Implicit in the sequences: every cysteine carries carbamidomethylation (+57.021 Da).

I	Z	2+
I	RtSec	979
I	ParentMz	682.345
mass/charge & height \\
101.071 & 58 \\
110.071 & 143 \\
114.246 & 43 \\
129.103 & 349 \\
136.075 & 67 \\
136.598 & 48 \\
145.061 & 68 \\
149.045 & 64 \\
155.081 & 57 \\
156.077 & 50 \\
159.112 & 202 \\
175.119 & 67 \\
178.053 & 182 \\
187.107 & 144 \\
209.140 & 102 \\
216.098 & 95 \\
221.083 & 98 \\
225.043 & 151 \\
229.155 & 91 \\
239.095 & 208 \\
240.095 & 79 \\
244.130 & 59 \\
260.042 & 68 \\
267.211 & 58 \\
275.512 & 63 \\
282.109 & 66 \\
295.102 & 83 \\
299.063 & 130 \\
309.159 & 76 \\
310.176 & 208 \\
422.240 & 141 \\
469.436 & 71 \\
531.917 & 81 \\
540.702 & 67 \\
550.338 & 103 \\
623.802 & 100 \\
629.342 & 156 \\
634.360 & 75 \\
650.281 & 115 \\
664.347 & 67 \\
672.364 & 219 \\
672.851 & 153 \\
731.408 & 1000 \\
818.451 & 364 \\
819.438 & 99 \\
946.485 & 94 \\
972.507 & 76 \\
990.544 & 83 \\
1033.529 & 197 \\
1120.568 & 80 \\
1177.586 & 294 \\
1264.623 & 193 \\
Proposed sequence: VSGSSQSPPNLKY
Confidence: 99%
Mods: none; Theoretical neutral mass: 1362.6779 Da; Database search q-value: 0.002; Species: Homo sapiens; Cleavage: one end was not made by the enzyme; Order not fixed by the main ion series: P9-L11, K12-Y13
Fragment ions:
m/z 310.18: y2
m/z 634.36: y5
m/z 731.41: y6
m/z 818.45: y7
m/z 946.49: y8
m/z 1033.53: y9
m/z 1120.57: y10
m/z 1177.59: y11
m/z 1264.62: y12
m/z 187.11: b2
m/z 244.13: b3
m/z 623.80: y12-H2O++
m/z 159.11: a2
m/z 145.06: internal-SG
m/z 216.10: internal-SQ
m/z 422.24: internal-PPNL
m/z 550.34: internal-PPNLK
m/z 101.07: immonium Q
m/z 136.08: immonium Y

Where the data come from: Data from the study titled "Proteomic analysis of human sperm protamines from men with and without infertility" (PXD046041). organism=Homo sapiens. Conditions of this sample: material: sperm; extract: acid-extracted protamines, gel bands of protamine 1 and 2. The digest was prepared with chymotrypsin. The spectra were recorded on Orbitrap Fusion Lumos.